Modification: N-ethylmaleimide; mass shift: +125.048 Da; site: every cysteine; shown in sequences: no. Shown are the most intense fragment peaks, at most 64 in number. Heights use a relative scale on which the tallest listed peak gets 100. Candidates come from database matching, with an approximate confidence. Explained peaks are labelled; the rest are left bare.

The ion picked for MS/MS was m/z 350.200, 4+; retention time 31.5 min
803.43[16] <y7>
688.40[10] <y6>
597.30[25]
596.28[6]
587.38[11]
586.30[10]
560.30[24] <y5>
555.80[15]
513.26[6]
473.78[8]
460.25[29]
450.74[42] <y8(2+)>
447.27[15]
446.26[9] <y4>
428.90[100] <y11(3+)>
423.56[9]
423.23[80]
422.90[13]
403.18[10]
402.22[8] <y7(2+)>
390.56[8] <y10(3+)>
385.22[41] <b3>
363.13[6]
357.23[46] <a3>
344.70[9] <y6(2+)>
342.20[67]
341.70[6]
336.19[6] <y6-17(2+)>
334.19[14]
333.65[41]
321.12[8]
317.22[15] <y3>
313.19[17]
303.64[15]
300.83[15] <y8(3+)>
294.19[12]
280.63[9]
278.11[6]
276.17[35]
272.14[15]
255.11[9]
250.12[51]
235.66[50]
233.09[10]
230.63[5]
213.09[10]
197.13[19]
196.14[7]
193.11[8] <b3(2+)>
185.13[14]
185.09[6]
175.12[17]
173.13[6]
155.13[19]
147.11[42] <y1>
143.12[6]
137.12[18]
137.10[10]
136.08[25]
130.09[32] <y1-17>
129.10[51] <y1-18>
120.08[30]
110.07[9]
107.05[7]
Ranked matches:
  LDRIPDKNEGIK (confidence 99%)
Molecular formula: C60H104N18O20 | Calculated mass: 1396.7674 Da | From protein: FI21236p1 (rump, Q9VHC7) | Species: Drosophila melanogaster

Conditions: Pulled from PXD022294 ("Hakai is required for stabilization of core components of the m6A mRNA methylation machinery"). Species sampled: Drosophila melanogaster. Sample details: strain: S2R+; material: cells; silac mix: Hakai knockdown (heavy) vs lacZ control knockdown (light), forward. Proteolysis: trypsin. Spectra from Q Exactive Plus, fragmentation method HCD.